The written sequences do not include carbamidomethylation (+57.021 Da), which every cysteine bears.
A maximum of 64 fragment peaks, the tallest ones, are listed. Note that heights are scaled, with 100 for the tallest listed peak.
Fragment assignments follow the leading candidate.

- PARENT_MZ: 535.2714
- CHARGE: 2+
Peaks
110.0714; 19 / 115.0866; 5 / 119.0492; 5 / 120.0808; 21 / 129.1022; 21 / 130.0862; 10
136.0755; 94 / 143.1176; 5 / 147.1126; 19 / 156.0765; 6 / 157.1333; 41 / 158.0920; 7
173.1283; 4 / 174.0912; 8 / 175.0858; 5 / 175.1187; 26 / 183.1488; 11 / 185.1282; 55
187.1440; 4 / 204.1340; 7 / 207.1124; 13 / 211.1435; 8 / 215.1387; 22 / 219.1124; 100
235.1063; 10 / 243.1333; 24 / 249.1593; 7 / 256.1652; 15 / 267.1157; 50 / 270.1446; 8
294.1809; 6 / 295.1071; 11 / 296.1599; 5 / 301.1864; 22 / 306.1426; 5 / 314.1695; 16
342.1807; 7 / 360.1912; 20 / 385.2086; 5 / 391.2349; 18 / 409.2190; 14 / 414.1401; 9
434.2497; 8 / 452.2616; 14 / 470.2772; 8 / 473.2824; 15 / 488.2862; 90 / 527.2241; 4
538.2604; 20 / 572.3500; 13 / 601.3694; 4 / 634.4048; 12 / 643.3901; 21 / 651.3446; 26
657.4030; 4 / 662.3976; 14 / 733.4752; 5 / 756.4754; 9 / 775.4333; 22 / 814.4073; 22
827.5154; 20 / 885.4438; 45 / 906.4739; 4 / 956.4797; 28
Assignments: 147.1126: y1 +K, 294.1809: y2 +F, 391.2349: y3 +P, 488.2862: y4 +P, 601.3694: y5 +L, 301.1864: y5++, 775.4333: y7 +SS, 906.4739: y8 +M, 295.1071: b2 +YM, 129.1022: y1-H2O, 130.0862: y1-NH3, 470.2772: y4-H2O, 267.1157: a2, 342.1807: internal-PPF, 385.2086: internal-SSLP, 120.0808: imm(F), 136.0755: imm(Y)
Suggested sequence: YMSSLPPFK, 99%
Chemical formula: C51H76N10O13S
Observed mass: 1068.528 Da
Residues the ladder does not order: none

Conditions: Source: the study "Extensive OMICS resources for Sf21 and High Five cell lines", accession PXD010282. Species listed for the study: Spodoptera frugiperda and Trichoplusia ni. The sample: strain: Sf21; material: cells; extract: tryptic peptides, high pH reversed-phase prefractionated; method: MaxQuant Andromeda peak list, HCD FTMS. Cleavage enzyme: trypsin. These are deconvoluted peaks, so an ion of higher charge, the precursor included, can appear at its 1+ m/z.